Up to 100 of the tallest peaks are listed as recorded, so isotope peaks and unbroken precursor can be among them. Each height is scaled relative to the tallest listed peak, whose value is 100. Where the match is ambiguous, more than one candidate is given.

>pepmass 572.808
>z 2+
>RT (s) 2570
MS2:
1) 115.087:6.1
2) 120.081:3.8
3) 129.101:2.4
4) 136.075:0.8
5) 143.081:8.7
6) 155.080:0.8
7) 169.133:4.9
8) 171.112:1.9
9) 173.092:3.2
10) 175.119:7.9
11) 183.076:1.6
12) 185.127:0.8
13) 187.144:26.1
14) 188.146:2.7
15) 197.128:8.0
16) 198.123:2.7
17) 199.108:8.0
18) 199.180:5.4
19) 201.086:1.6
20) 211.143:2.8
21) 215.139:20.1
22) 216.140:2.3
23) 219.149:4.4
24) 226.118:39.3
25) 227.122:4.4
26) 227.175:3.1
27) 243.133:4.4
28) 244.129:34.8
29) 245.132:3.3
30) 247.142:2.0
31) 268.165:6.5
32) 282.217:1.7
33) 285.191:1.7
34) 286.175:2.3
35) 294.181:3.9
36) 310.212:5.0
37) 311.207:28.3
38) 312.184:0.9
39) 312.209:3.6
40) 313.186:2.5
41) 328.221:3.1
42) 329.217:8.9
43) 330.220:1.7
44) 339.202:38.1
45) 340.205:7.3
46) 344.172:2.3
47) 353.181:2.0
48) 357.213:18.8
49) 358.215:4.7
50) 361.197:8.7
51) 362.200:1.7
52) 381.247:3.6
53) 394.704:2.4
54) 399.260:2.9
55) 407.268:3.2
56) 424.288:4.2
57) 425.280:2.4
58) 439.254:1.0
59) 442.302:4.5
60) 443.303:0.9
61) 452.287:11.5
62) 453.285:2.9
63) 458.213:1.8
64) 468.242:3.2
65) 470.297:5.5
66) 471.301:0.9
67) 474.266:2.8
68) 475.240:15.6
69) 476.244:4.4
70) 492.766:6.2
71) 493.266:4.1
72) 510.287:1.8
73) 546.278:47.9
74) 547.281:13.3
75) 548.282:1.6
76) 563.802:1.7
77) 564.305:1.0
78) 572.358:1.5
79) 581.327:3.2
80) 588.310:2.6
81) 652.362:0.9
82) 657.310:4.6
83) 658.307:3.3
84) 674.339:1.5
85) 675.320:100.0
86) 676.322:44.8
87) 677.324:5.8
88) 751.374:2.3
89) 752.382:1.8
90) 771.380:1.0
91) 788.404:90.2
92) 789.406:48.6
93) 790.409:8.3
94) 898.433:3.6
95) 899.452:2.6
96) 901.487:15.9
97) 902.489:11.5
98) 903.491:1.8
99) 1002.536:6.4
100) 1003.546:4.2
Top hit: AATLIQ(deam)ANWR
Certainty: 99%
Formula: C51H81N15O15; Calculated mass: 1143.6037 Da; From protein: IQ domain-containing protein N (IQCN, Q9H0B3); Protein's organism: Homo sapiens; Stretches of unproven order: none
Assigned peaks: {"115.087": "a2", "143.081": "b2", "155.080": "AT-18 internal", "173.092": "AT internal", "175.119": "y1", "187.144": "TL-28 internal", "188.146": "TL-28 internal M+1", "197.128": "TL-18 internal", "199.180": "LI-28 internal", "201.086": "Q(deam)A internal", "215.139": "TL internal", "216.140": "TL internal M+1", "226.118": "b3-18", "227.122": "b3-18 M+1", "227.175": "LI internal", "243.133": "IQ(deam) internal", "244.129": "b3", "245.132": "b3 M+1", "268.165": "ATL-18 internal", "286.175": "ATL internal", "310.212": "TLI-18 internal", "328.221": "TLI internal", "329.217": "a4", "330.220": "a4 M+1", "339.202": "b4-18", "340.205": "b4-18 M+1", "344.172": "y2-17", "357.213": "b4", "358.215": "b4 M+1", "361.197": "y2", "362.200": "y2 M+1", "394.704": "y6^2+", "399.260": "ATLI internal", "442.302": "a5", "443.303": "a5 M+1", "452.287": "b5-18", "458.213": "y3-17", "470.297": "b5", "471.301": "b5 M+1", "475.240": "y3", "476.244": "y3 M+1", "492.766": "y8-18^2+", "493.266": "y8-18^2+ M+1", "546.278": "y4", "547.281": "y4 M+1", "548.282": "y4 M+2", "563.802": "p-18^2+", "564.305": "p-18^2+ M+1", "581.327": "b6-18", "652.362": "b7-18", "675.320": "y5", "676.322": "y5 M+1", "677.324": "y5 M+2", "771.380": "y6-17", "788.404": "y6", "789.406": "y6 M+1", "790.409": "y6 M+2", "901.487": "y7", "902.489": "y7 M+1", "903.491": "y7 M+2", "1002.536": "y8", "1003.546": "y8 M+1"}

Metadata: organism=Homo sapiens. Protease used: trypsin. The fragmentation method was HCD.